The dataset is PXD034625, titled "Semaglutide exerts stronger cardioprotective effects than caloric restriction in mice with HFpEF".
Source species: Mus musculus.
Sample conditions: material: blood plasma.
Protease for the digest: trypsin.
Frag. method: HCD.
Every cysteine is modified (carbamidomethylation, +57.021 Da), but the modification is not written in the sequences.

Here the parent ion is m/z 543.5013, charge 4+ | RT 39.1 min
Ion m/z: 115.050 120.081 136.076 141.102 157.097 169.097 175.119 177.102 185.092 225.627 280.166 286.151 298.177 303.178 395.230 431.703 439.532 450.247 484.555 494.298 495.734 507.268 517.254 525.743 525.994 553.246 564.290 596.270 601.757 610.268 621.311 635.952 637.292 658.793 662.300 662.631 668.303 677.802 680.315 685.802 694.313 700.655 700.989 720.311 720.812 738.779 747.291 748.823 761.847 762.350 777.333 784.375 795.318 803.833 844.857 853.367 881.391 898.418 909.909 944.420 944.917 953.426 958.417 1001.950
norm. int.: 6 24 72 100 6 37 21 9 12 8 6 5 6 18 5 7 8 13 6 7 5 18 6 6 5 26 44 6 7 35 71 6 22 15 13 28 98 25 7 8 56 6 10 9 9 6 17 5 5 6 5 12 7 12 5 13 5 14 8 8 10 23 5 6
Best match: APPSIVLGQEQDNYGGGFQR + a calcium ion in place of two protons (+37.947 Da) (site open) 0.90
Observed mass: 2169.976 Da
Fragment assignments:
115.050,GG internal
120.081,imm. F
136.076,imm. Y
141.102,a2
157.097,PS-CO internal
169.097,b2
175.119,y1
185.092,PS internal
225.627,y3^2+
280.166,PSI-H2O internal
286.151,y2-NH3
298.177,PSI internal
303.178,y2
395.230,PPSI internal
450.247,y3
494.298,PPSIV internal
507.268,y4
525.743,y19^4+
525.994,y19^4+ 13C
564.290,y5
621.311,y6
738.779,y13-NH3^2+
747.291,y13^2+
784.375,y7
795.318,y14-NH3^2+
803.833,y14^2+
844.857,y15-NH3^2+
853.367,y15^2+
881.391,y8-NH3
898.418,y8
909.909,y16^2+
944.420,y17-H2O^2+
944.917,y17-NH3^2+
953.426,y17^2+
1001.950,y18^2+